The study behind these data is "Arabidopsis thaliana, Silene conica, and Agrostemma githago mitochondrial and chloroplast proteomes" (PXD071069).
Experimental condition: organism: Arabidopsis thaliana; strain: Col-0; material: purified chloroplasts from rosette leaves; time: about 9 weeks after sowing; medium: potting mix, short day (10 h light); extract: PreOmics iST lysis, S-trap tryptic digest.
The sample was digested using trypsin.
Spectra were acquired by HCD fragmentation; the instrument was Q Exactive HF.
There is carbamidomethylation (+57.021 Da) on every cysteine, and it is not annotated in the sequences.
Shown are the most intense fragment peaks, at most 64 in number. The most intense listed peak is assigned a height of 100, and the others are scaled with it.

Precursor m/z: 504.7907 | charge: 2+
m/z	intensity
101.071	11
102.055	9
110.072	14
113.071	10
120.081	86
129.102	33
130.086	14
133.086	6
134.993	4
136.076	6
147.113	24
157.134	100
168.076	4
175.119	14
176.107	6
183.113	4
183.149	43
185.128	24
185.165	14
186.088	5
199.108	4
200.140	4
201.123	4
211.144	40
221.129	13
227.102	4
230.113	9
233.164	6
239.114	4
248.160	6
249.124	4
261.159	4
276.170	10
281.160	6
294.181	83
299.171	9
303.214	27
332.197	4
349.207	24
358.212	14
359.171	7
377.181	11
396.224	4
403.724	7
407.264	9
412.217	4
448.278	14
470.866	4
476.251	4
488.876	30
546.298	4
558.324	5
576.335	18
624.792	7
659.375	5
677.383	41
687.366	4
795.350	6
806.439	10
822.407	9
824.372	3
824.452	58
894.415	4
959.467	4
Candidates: {"ALFTQVTTK": "99%"}
Formula: C46H77N11O14 | Theoretical neutral mass: 1007.5651 Da | Error: +1.7 ppm | Matched intensity: 56% | Neutral mass: 1007.567 Da | Stretches of unproven order: A1-L2
Peak identities: 147.11 y1+; 248.16 y2+; 349.21 y3+; 448.28 y4+; 576.34 y5+; 677.38 y6+; 824.45 y7+; 185.13 b2+; 332.20 b3+; 129.10 y1-H2O+; 130.09 y1-NH3+; 558.32 y5-H2O+; 659.38 y6-H2O+; 806.44 y7-H2O+; 403.72 y7-H2O++; 157.13 a2+; 183.11 int(VT-H2O); 201.12 int(VT); 221.13 int(FT-CO); 230.11 int(TQ); 233.16 int(LF-CO); 249.12 int(FT); 261.16 int(LF); 359.17 int(FTQ-H2O); 377.18 int(FTQ); 476.25 int(FTQV); 101.07 immonium Q; 120.08 immonium F